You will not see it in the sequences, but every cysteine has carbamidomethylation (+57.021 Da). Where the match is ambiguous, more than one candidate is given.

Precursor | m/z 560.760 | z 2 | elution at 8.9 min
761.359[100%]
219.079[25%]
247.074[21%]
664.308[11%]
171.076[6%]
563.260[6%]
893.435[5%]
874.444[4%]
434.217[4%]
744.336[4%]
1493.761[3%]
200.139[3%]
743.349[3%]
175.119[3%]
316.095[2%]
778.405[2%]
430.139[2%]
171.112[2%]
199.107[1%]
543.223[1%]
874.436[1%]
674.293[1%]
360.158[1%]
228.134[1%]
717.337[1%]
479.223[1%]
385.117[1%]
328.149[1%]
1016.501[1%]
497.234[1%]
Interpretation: DMIPTEMQR (0.99)
Mods: none
Explained intensity: 85%
Bond coverage: 6 of 8
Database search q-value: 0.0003
Interpreted peaks:
761.359[100%] <y6>
219.079[25%] <a2>
247.074[21%] <b2>
664.308[11%] <y5>
171.076[6%] <unassigned>
563.260[6%] <y4>
893.435[5%] <unassigned>
874.444[4%] <y7>
434.217[4%] <y3>
744.336[4%] <y6-NH3>
1493.761[3%] <unassigned>
200.139[3%] <unassigned>
743.349[3%] <y6-H2O>
175.119[3%] <y1>
316.095[2%] <unassigned>
778.405[2%] <unassigned>
430.139[2%] <unassigned>
171.112[2%] <internal PT-CO>
199.107[1%] <internal PT>
543.223[1%] <unassigned>
874.436[1%] <unassigned>
674.293[1%] <unassigned>
360.158[1%] <b3>
228.134[1%] <unassigned>
717.337[1%] <unassigned>
479.223[1%] <unassigned>
385.117[1%] <unassigned>
328.149[1%] <internal PTE>
1016.501[1%] <unassigned>
497.234[1%] <unassigned>

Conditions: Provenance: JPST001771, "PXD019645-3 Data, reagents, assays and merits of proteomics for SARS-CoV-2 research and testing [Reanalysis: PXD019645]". Sample conditions: material: cells. Protease used: trypsin. The measurements were made on Orbitrap Fusion Lumos.